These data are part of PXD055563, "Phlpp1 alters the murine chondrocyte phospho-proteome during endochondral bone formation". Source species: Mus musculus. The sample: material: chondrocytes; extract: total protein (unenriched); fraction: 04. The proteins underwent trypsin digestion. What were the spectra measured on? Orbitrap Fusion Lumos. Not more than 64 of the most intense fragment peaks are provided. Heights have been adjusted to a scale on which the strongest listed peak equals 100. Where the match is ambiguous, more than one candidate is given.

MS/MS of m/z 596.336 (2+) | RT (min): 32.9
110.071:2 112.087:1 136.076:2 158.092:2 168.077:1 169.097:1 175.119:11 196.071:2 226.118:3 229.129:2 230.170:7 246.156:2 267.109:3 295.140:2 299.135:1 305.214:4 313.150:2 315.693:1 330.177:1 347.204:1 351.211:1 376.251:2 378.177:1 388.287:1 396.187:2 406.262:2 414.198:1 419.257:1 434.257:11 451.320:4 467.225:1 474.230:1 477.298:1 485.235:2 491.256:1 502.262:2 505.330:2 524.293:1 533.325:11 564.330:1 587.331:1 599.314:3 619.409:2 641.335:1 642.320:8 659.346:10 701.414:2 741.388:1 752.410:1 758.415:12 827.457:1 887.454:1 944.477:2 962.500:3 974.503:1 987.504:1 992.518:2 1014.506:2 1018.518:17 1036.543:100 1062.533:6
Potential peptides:
  (tmtpro)-EVPAGSTAR - 99%
Matched intensity: 35% | Bonds covered: 6 of 8 | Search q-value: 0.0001 | Protein: Phosphatase and actin regulator 4 (Phactr4, Q501J7) | Protein positions: 181-189 | Taxon: Mus musculus | Observed mass: 1190.657 Da
Ion assignments: y(8) 758.415; y(1) 175.119; b(2) 533.325; b(1) 434.257; y(7) 659.346; y(7)-NH3 642.320; tag ion 305.214; internal PAG 226.118; y(1)-NH3 158.092; a(2) 505.330; y(2)-NH3 229.129; y(2) 246.156; a(1) 406.262; internal PAGS 313.150; internal PAGSTA 485.235; b(4) 701.414; internal PAGST 414.198; y(8)-NH3 741.388; y(7)++ 330.177; b(6)-H2O 827.457; immonium R-NH3 112.087; y(3) 347.204; precursor-H2O++ 587.331; y(5) 491.256; y(5)-NH3 474.230; y(7)-H2O 641.335